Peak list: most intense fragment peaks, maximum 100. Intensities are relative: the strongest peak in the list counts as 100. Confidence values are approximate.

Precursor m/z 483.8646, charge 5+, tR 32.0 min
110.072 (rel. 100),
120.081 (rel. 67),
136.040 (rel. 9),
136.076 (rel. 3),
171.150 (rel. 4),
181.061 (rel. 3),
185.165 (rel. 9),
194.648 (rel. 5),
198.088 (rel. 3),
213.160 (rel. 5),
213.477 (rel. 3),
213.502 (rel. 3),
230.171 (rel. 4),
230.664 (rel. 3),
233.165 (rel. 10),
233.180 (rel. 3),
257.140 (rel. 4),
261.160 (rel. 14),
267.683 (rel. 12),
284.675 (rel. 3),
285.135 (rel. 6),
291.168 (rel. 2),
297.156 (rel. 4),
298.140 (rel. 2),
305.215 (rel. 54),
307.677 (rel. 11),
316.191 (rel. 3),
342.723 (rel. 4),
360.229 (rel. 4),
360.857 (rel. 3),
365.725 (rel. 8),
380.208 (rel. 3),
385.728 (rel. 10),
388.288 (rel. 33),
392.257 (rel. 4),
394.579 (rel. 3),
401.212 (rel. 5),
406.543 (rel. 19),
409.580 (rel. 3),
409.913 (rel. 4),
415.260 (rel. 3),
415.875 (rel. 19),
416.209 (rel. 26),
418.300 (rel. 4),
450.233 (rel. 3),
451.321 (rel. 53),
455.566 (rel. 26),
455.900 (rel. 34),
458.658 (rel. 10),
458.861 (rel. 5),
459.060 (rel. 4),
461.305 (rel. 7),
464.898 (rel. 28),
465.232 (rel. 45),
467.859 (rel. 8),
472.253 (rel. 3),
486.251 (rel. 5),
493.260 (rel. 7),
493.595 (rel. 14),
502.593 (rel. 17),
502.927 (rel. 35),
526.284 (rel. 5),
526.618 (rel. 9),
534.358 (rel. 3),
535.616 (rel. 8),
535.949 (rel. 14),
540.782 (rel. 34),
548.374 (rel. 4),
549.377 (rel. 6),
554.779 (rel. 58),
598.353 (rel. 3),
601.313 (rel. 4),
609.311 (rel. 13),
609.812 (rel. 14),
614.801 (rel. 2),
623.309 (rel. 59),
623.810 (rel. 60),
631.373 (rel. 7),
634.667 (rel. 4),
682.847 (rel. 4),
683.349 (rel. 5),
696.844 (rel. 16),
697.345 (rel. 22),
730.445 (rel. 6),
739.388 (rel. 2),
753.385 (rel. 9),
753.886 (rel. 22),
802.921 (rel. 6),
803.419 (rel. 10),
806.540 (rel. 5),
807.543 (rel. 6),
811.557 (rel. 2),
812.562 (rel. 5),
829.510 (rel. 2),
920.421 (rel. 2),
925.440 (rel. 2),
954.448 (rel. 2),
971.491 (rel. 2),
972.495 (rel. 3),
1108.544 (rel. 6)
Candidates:
  (tmtpro)-YREW(diox)HHFLVVNM(ox)K(tmtpro) | fairly confident, 85%
Modified residues: a TMTpro tag on the N-terminus, dioxidation on W4, oxidation on M12 and a TMTpro tag on K13; Precursor mass error: +2.1 ppm; Backbone bonds with an ion: 8 of 12; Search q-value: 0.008
Ion assignments: [(451.32, "y1"), (598.35, "y2"), (971.49, "b4"), (486.25, "b4++"), (1108.54, "b5"), (554.78, "b5++"), (623.31, "b6++"), (415.88, "b6+++"), (696.84, "b7++"), (464.90, "b7+++"), (753.39, "b8++"), (502.59, "b8+++"), (802.92, "b9++"), (535.62, "b9+++"), (534.36, "y2-CH4SO"), (291.17, "y2-NH3++"), (614.80, "b6-NH3++"), (360.23, "internal FLV"), (110.07, "immonium H"), (120.08, "immonium F"), (136.08, "immonium Y"), (305.22, "intact tag"), (416.21, "b6+++ 13C"), (465.23, "b7+++ 13C"), (535.95, "b9+++ 13C"), (623.81, "b6++ 13C"), (697.35, "b7++ 13C"), (803.42, "b9++ 13C")]

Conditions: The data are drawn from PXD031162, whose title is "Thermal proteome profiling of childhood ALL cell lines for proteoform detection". Sample species: Homo sapiens. Experimental condition: material: cells; health: childhood B cell precursor acute lymphoblastic leukemia; extract: soluble protein after heat treatment; fraction: 56. Digest: trypsin. Fragmentation: HCD; instrument: Q Exactive HF.